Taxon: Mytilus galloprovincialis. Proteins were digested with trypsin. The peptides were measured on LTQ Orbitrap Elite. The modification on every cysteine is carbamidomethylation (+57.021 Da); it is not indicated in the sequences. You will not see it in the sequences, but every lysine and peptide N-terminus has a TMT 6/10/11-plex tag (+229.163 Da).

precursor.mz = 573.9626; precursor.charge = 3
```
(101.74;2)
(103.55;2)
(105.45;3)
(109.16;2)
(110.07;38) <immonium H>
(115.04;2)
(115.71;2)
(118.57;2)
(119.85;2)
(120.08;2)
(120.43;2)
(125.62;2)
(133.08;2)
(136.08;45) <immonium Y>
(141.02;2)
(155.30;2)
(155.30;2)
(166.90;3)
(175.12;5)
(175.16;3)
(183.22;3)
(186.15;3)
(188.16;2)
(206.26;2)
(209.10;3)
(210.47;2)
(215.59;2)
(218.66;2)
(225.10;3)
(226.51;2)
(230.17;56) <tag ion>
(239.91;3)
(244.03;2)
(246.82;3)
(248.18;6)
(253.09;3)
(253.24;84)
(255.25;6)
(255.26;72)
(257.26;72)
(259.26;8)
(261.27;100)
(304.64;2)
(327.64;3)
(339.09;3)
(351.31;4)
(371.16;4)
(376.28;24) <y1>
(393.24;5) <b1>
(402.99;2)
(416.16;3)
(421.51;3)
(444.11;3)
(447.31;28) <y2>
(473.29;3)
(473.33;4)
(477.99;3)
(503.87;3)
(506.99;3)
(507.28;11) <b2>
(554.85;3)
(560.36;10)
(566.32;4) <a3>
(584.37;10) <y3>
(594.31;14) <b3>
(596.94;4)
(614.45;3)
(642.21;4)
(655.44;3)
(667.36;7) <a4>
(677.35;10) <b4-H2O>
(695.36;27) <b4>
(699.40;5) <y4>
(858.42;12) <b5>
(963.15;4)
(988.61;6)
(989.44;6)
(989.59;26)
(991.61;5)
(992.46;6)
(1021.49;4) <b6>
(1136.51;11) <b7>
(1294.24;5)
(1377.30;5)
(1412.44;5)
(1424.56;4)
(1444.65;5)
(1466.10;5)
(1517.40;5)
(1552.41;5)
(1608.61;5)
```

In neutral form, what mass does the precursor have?
Subtract 1.00728 from the m/z and multiply the result by 3: 1718.866 Da.

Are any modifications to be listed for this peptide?
Negative.

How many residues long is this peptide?
Peptide length = 10 residues.

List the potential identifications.
YNSTYYDHAK
Estimated confidence: firm, 99%

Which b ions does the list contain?
b1, b2, b3, b4, b5, b6 and b7.

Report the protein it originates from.
Uncharacterized protein (MGAL_10B047309, A0A8B6F7G1), residues 204 to 213.

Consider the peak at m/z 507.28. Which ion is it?
The peak at m/z 507.28 is the ion b2, which here means the first 2 residues (YN), charge 1+.